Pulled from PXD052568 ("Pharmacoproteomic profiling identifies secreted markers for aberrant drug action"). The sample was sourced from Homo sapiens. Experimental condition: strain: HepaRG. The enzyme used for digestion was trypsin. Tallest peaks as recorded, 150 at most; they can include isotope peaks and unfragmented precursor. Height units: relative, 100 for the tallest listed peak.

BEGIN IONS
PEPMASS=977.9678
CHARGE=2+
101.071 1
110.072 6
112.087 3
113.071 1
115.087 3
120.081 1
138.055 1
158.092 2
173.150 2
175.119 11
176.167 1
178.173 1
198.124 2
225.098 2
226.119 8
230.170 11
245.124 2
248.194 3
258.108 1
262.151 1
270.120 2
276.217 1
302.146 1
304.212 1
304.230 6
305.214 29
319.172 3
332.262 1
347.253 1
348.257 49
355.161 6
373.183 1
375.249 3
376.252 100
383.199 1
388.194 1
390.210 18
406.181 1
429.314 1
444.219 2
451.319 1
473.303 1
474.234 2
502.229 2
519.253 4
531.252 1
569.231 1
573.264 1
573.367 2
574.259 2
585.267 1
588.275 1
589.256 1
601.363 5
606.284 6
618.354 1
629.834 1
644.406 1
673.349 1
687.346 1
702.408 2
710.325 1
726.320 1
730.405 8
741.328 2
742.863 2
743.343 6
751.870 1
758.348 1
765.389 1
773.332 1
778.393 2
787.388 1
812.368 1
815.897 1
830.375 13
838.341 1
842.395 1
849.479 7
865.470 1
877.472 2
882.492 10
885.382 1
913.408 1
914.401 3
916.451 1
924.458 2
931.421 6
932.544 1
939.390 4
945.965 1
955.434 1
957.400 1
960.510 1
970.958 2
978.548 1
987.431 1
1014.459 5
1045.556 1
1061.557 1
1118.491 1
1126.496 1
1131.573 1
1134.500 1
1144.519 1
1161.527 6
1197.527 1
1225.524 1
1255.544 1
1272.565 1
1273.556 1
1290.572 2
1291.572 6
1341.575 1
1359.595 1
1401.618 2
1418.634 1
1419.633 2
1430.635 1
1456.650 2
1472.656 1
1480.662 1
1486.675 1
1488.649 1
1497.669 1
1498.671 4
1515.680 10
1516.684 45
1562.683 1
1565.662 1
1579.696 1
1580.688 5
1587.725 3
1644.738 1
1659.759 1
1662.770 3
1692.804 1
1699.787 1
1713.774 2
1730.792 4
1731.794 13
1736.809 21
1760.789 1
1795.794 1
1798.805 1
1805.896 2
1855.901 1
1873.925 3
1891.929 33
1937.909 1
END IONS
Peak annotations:
- 175.119: y1
- 262.151: y2
- 319.172: y3
- 390.210: y4
- 519.253: y5
- 606.284: y6
- 743.343: y7
- 830.375: y8
- 931.421: y9
- 1225.524: y11
- 376.252: b1
- 473.303: b2
- 601.363: b3
- 730.405: b4
- 877.472: b5
- 158.092: y1-NH3
- 245.124: y2-NH3
- 302.146: y3-NH3
- 373.183: y4-NH3
- 502.229: y5-NH3
- 588.275: y6-H2O
- 589.256: y6-NH3
- 726.320: y7-NH3
- 812.368: y8-H2O
- 913.408: y9-H2O
- 914.401: y9-NH3
- 1014.459: y10-CH4SO
- 1161.527: y11-CH4SO
- 1290.572: y12-CH4SO
- 1418.634: y13-CH4SO
- 1515.680: y14-CH4SO
- 960.510: b6-CH4SO
- 1061.557: b7-CH4SO
- 710.325: b10-NH3²⁺
- 348.257: a1
- 573.367: a3
- 702.408: a4
- 849.479: a5
- 945.965: parent-CH4SO²⁺
- 198.124: internal-PQ-CO
- 225.098: internal-SH
- 226.119: internal-PQ
- 258.108: internal-QE
- 355.161: internal-PQE
- 101.071: imm. Q
- 110.072: imm. H
- 112.087: imm. R-NH3
- 120.081: imm. F
- 305.214: tag ion
Best candidate: (tmtpro)-APQEFM(ox)TSHSEAGSR
Match probability: 99%
Mods: a TMTpro tag on the N-terminus and oxidation on M6; Molecular formula: C75[13C]7H128N22[15N]2O29S; Calculated mass: 1953.9175 Da; Precursor mass error: +1.8 ppm; Cleavages seen: 14 of 14; Organism: Homo sapiens; Observed mass: 1953.921 Da; Order not shown by the fragments: none